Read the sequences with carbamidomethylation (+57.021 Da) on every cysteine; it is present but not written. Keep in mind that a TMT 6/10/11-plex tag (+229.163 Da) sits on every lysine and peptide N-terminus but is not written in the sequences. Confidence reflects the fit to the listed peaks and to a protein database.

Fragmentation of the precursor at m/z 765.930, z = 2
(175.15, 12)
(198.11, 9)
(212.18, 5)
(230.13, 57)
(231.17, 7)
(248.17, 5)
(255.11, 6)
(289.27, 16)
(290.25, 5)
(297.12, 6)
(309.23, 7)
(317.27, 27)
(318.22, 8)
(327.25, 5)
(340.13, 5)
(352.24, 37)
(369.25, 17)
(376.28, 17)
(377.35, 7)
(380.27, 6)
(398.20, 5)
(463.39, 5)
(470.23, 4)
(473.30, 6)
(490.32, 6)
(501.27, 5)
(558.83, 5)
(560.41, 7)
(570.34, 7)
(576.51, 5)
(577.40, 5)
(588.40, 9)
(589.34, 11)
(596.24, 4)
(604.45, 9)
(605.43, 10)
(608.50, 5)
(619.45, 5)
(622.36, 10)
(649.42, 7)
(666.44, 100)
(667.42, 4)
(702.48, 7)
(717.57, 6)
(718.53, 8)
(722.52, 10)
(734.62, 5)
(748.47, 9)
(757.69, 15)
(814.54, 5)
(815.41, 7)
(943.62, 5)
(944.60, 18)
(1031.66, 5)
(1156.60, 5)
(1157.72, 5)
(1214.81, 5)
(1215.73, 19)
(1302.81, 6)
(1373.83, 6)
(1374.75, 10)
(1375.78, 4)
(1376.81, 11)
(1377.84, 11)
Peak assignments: 376.28 is y1+; 490.32 is y2+; 604.45 is y3+; 717.57 is y4+; 943.62 is y6+; 1214.81 is y9+; 317.27 is b1+; 501.27 is b3+; 588.40 is b4+; 814.54 is b6+; 570.34 is b4-H2O+; 289.27 is a1+; 560.41 is a4+
Likeliest peptide: SPSSPELNNK, probability 99%
Modified residues: only the fixed ones
Calculated mass: 1529.8455 Da
Share of listed intensity explained: 18%
Bonds covered: 7 of 9
Protein's organism: Homo sapiens
Observed mass: 1529.845 Da

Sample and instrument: Material from Homo sapiens was analysed. The protein sample was treated with trypsin for digestion. Tandem mass spectra were obtained on Orbitrap Fusion by means of HCD fragmentation. The fragment scans are low resolution (about ±0.5 m/z).